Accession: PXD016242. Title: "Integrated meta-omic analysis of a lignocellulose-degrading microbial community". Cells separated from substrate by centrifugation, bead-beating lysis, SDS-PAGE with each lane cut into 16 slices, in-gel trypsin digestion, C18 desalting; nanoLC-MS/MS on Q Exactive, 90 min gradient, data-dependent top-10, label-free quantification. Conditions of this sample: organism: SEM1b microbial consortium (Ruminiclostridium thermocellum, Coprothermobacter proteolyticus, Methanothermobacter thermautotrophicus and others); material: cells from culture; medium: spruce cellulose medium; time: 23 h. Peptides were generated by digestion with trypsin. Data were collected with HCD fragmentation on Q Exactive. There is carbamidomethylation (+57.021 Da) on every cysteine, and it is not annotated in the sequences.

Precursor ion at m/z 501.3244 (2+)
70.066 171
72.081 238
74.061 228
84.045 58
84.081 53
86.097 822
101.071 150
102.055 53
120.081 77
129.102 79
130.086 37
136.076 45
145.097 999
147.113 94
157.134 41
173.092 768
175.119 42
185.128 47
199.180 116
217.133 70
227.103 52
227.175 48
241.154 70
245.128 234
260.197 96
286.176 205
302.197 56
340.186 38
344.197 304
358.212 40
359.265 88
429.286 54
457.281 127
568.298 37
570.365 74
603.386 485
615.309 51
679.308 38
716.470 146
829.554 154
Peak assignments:
y1+ +K: 147.113
y2+ +L: 260.197
y3+ +V: 359.265
y5+ +PF: 603.386
y5++: 302.197
y6+ +L: 716.470
y7+ +L: 829.554
b2+ +TA: 173.092
b3+ +L: 286.176
y1-H2O+: 129.102
y1-NH3+: 130.086
a1+: 74.061
a2+: 145.097
int(AL-CO): 157.134
int(AL): 185.128
int(LL-CO): 199.180
int(PF-CO): 217.133
int(LL): 227.175
int(PF): 245.128
int(PFV): 344.197
int(LPF): 358.212
int(LPFV): 457.281
P immonium: 70.066
V immonium: 72.081
K-NH3 immonium: 84.081
L/I immonium: 86.097
F immonium: 120.081
First choice: TALLPFVLK
Match probability: 99%
Modifications: none | Chemical formula: C50H84N10O11 | Precursor mass error: +2.1 ppm | Share of listed intensity explained: 88% | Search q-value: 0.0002 | Species: Tepidanaerobacter acetatoxydans | Precursor neutral mass: 1000.634 Da | Stretches of unproven order: T1-A2, P5-F6